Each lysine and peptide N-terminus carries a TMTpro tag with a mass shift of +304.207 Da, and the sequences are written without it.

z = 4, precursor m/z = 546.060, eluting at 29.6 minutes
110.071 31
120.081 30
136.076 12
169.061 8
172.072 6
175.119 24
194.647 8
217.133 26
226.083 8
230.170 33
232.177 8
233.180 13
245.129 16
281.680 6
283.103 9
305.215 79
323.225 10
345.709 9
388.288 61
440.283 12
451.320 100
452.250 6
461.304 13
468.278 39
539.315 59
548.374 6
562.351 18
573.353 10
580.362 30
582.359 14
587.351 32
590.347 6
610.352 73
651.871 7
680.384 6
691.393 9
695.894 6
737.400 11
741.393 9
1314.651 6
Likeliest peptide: YAAMKEGNQEK
Confidence: near certain
Lower-ranked matches: none
Mods: only the fixed ones | Calculated mass: 2180.2081 Da | Explained intensity: 61% | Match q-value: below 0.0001 | Protein match: Corrinoid adenosyltransferase MMAB (MMAB, Q96EY8) | Position in protein: 226-236 | Protein's organism: Homo sapiens
Labelled peaks: imm. Y 136.076, int. GN 172.072, y(2)-18^2+ 281.680, cleaved tag 305.215, y(3)-18^2+ 345.709, a(1) 440.283, y(1) 451.320, b(1) 468.278, b(2) 539.315, y(2)-18 562.351, y(2) 580.362, a(3) 582.359, b(5)^2+ 587.351, b(3) 610.352, b(6)^2+ 651.871, b(7)^2+ 680.384, y(3)-17 691.393, b(8)^2+ 737.400, b(4) 741.393

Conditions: Sample organism: Homo sapiens. The sample: strain: LNCaP; material: nuclear lysate. Proteolysis was carried out with trypsin. Instrument and fragmentation method: Orbitrap Exploris 480, HCD.